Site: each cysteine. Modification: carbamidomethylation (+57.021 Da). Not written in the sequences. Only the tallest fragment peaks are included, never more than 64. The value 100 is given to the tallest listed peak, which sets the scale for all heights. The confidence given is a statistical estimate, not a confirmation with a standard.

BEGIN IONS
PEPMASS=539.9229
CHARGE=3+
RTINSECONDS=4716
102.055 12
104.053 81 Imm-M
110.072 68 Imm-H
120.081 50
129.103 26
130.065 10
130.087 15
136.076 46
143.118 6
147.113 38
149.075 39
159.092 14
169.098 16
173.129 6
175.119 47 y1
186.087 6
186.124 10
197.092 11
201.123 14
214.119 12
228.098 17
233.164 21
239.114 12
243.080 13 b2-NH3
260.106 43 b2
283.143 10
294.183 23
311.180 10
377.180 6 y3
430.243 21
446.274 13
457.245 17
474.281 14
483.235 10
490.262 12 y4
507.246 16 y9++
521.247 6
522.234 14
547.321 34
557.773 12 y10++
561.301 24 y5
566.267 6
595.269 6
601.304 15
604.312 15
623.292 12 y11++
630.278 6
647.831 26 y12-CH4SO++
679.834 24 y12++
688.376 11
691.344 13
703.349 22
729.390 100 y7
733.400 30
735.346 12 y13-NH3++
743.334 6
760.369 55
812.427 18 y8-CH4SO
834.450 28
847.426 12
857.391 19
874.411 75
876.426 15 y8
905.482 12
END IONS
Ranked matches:
1) MQIMTHM[+15.9949]PAAISDR (prob. 0.99)
Cleavages seen: 10 of 13; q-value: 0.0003; Neutral mass: 1616.747 Da; Stretches of unproven order: M1-Q2, P8-A9, S12-D13

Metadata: Recorded for this sample: organism: Gallus gallus; fraction: high-pH fraction 7. Protein cleavage by trypsin. For these measurements the instrument was Q Exactive and fragmentation was done by HCD.